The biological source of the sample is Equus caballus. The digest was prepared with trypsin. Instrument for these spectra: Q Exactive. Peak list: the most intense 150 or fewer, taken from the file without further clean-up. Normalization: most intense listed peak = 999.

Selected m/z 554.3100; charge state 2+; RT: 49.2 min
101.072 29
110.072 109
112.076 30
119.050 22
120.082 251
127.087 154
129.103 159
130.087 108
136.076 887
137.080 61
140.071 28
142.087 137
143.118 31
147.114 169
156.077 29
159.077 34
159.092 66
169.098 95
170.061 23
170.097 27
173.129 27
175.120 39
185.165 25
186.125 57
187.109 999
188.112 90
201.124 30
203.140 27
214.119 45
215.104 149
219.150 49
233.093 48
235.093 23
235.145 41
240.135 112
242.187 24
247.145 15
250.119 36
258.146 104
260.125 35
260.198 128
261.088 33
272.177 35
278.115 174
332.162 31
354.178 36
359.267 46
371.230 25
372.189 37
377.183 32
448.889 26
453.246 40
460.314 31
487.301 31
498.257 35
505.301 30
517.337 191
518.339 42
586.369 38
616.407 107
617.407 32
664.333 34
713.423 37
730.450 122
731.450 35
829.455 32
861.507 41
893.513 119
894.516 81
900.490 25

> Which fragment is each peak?
147.114 is y1 +K, 260.198 is y2 +L, 359.267 is y3 +V, 460.314 is y4 +T, 517.337 is y5 +G, 616.407 is y6 +V, 730.450 is y7 +N, 893.513 is y8 +Y, 215.104 is b2 +DV, 129.103 is y1-H2O, 130.087 is y1-NH3, 242.187 is y2-H2O, 713.423 is y7-NH3, 187.109 is a2, 159.077 is int. GT, 173.129 is int. TV-CO, 186.125 is int. NV-CO, 201.124 is int. TV, 214.119 is int. NV, 240.135 is int. VGT-H2O, 250.119 is int. YN-CO, 258.146 is int. VGT, 278.115 is int. YN, 371.230 is int. GTVL, 372.189 is int. NVGT, 377.183 is int. VYN, 136.076 is imm(Y), 137.080 is imm(Y) M+1, 188.112 is a2 M+1, 518.339 is y5 M+1, 617.407 is y6 M+1, 731.450 is y7 M+1, 894.516 is y8 M+1

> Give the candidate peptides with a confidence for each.
DVYNVGTVLK
Confidence: 99%

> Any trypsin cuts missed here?
Zero missed sites.

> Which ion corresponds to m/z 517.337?
At m/z 517.337 the ion is y5, which denotes the last 5 residues (GTVLK), charge 1+.